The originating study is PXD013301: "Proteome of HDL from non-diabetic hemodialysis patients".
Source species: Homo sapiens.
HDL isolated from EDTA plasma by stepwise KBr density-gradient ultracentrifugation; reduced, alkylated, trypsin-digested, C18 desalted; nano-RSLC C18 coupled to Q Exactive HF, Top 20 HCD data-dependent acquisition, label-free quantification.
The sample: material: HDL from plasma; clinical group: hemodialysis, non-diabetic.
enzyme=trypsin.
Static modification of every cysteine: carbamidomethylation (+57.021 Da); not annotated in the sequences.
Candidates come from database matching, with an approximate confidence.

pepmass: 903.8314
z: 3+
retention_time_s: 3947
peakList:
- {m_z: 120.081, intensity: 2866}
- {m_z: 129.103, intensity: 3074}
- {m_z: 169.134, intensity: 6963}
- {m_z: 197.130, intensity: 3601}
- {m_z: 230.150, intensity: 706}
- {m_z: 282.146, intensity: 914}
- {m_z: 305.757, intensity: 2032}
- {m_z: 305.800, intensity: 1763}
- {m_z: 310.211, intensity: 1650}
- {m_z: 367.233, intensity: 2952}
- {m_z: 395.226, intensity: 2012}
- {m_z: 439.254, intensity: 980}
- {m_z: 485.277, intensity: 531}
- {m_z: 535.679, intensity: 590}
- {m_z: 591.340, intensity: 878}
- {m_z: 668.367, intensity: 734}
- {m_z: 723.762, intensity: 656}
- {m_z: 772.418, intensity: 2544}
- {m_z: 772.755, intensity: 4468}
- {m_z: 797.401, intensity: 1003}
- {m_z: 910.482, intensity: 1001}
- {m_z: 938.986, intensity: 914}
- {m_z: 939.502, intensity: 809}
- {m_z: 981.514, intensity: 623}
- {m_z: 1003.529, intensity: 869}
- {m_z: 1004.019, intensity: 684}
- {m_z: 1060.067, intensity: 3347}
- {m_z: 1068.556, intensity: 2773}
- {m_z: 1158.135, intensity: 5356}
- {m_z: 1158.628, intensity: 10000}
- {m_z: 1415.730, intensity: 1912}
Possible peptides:
* (-17.03)-QGLLPVLESFKVSFLSALEEYTKK (good, 90%)
Modified residues: cyclisation to pyroglutamate on the N-terminus | Chemical formula: C128H201N27O37 | Monoisotopic mass: 2708.4677 Da | Error: +1.7 ppm | Share of listed intensity explained: 78% | Backbone bonds with an ion: 10 of 23 | Observed mass: 2708.472 Da
Labelled peaks: 120.081: immonium F | 129.103: y1-H2O | 169.134: internal PV-CO | 197.130: internal PV | 230.150: internal TK | 282.146: b3 | 310.211: internal LPV | 367.233: a4 | 395.226: b4 | 439.254: internal PVLE | 591.340: b6 | 668.367: y5 | 797.401: y6 | 910.482: y7 | 981.514: y8 | 1003.529: y17 2+ | 1060.067: y18 2+ | 1068.556: y9 | 1158.135: y20 2+ | 1158.628: b21-H2O 2+ | 1415.730: y12